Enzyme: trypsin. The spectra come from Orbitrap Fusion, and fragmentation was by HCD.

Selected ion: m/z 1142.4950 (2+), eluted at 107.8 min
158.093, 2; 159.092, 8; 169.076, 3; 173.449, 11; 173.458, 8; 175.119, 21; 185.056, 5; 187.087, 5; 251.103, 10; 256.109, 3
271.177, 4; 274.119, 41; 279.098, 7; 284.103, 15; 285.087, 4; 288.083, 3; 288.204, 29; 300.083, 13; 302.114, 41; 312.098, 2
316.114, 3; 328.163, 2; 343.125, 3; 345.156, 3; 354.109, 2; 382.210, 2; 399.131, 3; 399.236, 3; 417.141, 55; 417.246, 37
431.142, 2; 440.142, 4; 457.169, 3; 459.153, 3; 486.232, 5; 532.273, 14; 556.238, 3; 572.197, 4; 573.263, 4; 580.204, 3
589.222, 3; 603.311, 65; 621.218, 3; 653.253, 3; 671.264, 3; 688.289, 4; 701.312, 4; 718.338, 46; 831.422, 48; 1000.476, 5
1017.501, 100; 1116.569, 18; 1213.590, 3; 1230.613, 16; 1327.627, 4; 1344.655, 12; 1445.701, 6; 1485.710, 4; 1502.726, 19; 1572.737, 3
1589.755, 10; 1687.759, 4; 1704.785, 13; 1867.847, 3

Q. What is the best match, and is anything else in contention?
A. DWDYN[Deamidated]SGTNNVWLDADELR (almost certain, 99%)

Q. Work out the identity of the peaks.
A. y8 at 1017.501 | y5 at 603.311 | b3 at 417.141 | y7 at 831.422 | y6 at 718.338 | b2 at 302.114 | a2 at 274.119 | y3 at 417.246 | y2 at 288.204 | y1 at 175.119 | y13 at 1502.726 | y9 at 1116.569 | y10 at 1230.613 | b2-H2O at 284.103 | y4 at 532.273 | y15 at 1704.785 | y11 at 1344.655 | y14 at 1589.755 | internal-DY-CO at 251.103 | W immonium at 159.092 | internal-DY at 279.098 | y12 at 1445.701 | y8-NH3 at 1000.476 | internal-WLDA at 486.232 | y2-NH3 at 271.177 | y15-NH3 at 1687.759 | y6-NH3 at 701.312 | y11-NH3 at 1327.627 | y13-NH3 at 1485.710 | b3-H2O at 399.131 | y14-NH3 at 1572.737 | y10-NH3 at 1213.590 | b4 at 580.204 | y16 at 1867.847 | y3-H2O at 399.236 | internal-ADE at 316.114 | y1-NH3 at 158.093 | internal-DADE at 431.142 | internal-NNV at 328.163

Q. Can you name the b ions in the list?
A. b2, b3 and b4.

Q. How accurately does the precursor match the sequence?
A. The error is +1.7 ppm, given a calculated m/z of 1142.4931.

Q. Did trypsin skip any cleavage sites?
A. No site was missed.

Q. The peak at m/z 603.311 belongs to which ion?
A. It is y5 at m/z 603.311: the last 5 residues (ADELR), charge 1+.